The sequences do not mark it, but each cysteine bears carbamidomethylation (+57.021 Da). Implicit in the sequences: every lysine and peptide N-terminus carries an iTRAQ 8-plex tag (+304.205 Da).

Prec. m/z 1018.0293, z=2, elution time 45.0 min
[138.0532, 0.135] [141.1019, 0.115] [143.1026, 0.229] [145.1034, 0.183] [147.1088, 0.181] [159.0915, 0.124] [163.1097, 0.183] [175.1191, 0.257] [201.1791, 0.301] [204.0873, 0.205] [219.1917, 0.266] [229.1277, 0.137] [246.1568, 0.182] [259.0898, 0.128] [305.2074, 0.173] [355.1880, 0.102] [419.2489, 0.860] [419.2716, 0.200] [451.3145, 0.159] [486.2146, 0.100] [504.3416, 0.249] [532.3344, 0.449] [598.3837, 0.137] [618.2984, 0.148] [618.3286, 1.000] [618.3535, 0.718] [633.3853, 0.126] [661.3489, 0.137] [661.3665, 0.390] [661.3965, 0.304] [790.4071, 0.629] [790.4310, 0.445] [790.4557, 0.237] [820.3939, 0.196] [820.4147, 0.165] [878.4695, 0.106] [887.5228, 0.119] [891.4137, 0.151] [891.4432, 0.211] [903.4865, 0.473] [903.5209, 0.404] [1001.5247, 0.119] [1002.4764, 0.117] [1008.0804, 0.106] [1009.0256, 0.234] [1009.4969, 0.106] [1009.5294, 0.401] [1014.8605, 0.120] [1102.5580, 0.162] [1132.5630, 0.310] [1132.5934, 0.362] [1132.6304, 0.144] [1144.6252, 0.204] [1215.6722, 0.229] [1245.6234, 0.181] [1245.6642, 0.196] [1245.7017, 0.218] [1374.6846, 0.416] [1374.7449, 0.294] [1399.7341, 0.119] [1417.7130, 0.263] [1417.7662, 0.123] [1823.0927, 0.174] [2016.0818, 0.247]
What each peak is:
y1	175.12
y2	246.16
y6	618.33
y8	820.39
y9	891.44
y11	1132.56
y12	1245.66
y13	1374.68
b1	419.25
b2	532.33
b4	790.43
b5	903.52
b8	1215.67
b10	1417.77
y2-17	229.13
y10-17	1002.48
b10-18	1399.73
a2	504.34
a3	633.39
precursor-18^2	1009.03
precursor-17^2	1009.53
int(EE)	259.09
Rank 1: NLEEIIQASDAAMVAR
Certainty: 99%
Chemical formula: C79[13C]7H147N24[15N]O29S | Mass error: -13.8 ppm | Matched intensity: 43% | Cleavages seen: 10 of 15 | Protein match: Pyruvate kinase (Ahy_A02g005459, A0A445E6P7) | Position in protein: 323-338 | Taxon: Arachis hypogaea | Observed mass: 2034.044 Da | Stretches of unproven order: I6-Q7, S9-D10, A11-V14

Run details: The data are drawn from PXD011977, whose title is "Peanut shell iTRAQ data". Derived from Arachis hypogaea. Sample details: run type: fraction series; material: shell; extract: high-pH reversed-phase peptide fraction; itraq channels: mixed treatment conditions. Proteolysis was carried out with trypsin. The spectra were recorded on TripleTOF 5600.